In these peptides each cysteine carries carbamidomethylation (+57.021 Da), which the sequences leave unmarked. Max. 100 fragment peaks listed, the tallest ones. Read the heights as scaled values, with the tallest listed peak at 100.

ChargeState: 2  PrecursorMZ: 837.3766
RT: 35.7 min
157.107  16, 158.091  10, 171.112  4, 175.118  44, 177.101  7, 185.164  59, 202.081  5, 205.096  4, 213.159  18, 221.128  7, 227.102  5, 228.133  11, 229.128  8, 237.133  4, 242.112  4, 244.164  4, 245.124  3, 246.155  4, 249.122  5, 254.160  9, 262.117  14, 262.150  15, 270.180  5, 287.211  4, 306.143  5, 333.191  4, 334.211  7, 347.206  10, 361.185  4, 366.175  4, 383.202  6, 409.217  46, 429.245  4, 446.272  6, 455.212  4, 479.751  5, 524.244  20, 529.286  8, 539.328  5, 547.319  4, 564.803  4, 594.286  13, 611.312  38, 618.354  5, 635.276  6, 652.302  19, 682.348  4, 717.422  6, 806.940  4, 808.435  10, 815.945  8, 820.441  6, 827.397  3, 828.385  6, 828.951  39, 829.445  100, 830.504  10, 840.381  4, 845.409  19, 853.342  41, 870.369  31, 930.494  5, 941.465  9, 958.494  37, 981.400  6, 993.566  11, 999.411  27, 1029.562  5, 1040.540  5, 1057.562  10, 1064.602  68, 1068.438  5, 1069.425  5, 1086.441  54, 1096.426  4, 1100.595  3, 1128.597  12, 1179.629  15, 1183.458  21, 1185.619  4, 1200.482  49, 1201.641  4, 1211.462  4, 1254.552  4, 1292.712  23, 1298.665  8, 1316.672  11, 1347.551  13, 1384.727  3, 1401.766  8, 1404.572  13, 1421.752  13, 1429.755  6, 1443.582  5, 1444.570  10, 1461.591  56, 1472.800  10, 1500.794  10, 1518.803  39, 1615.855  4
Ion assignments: y1 175.118, y2 262.150, y3 409.217, y4 524.244, y5 652.302, y6 870.369, y7 999.411, y8 1086.441, y9 1200.482, y10 1347.551, y11 1404.572, y12 1461.591, b2 213.159, b3 270.180, y1-H2O 157.107, y1-NH3 158.091, y2-NH3 245.124, y5-NH3 635.276, y6-NH3 853.342, y7-H2O 981.400, y8-H2O 1068.438, y8-NH3 1069.425, y9-NH3 1183.458, y12-H2O 1443.582, y12-NH3 1444.570, a2 185.164, int(LG) 171.112, int(GF-CO) 177.101, int(NS) 202.081, int(GF) 205.096, int(LGG) 228.133, int(FN) 262.117
ID: VLGGFNSEW[Dioxidation]QDFSR (strong, 90%)
Modifications: dioxidation on W9 | Calculated mass: 1672.7481 Da | Backbone bonds with an ion: 12 of 13 | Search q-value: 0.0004 | Taxon: Flavobacterium johnsoniae | Stretches of unproven order: V1-L2

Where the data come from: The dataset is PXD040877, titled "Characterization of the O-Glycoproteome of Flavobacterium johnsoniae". The sample was sourced from Flavobacterium johnsoniae UW101. Sample details: strain: UW101; material: soluble fraction; extract: SDS-PAGE gel bands, trypsin digest. Digestion: trypsin. For these measurements the instrument was Orbitrap Fusion Lumos.